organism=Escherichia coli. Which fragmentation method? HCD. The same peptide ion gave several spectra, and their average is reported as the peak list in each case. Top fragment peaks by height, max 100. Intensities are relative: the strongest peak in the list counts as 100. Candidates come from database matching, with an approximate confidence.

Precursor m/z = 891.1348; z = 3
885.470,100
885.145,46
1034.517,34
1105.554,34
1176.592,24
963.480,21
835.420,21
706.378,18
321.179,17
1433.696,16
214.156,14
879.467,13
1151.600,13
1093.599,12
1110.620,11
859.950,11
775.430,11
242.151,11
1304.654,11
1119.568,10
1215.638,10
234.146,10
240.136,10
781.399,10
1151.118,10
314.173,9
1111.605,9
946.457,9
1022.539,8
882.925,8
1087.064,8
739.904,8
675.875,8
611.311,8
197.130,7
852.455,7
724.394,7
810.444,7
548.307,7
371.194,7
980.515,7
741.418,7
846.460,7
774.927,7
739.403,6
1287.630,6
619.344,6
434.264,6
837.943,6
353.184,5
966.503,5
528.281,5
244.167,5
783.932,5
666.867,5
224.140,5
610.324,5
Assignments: 214.156 a2, 224.140 b2-H2O, 234.146 y2, 242.151 b2, 321.179 y3, 353.184 b3-H2O, 371.194 b3, 434.264 y4, 548.307 y5, 610.324 b5-H2O, 611.311 b5-NH3, 619.344 y6, 675.875 b11-NH3^2, 706.378 y7, 724.394 b6-NH3, 739.403 b12-H2O^2, 739.904 b12-NH3^2, 741.418 b6, 774.927 b13-H2O^2, 775.430 b13-H2O^2 isotope, 781.399 y15^2, 783.932 b13^2, 810.444 b14-H2O^2, 835.420 y8, 837.943 y16^2, 846.460 b15-NH3^2, 852.455 b7-NH3, 885.470 parent-NH3^3, 946.457 y9-NH3, 963.480 y9, 980.515 b8-NH3, 1022.539 y19^2, 1034.517 y10, 1087.064 y20^2, 1093.599 b9-NH3, 1105.554 y11, 1110.620 b9, 1111.605 b9 isotope, 1119.568 b20^2, 1151.118 y21^2, 1151.600 y21^2 isotope, 1176.592 y12, 1215.638 y22^2, 1287.630 y13-NH3, 1304.654 y13, 1433.696 y14
Top hit: QLEKELQQLKEQAAAQESANLSSK - firm
Monoisotopic mass: 2670.3824 Da; Bonds covered: 20 of 23; Source protein: Alanine--tRNA ligase (alaS, P00957); Protein positions: 741-764; Protein's organism: Escherichia coli; Residues the ladder does not order: Q1-L2, S23-K24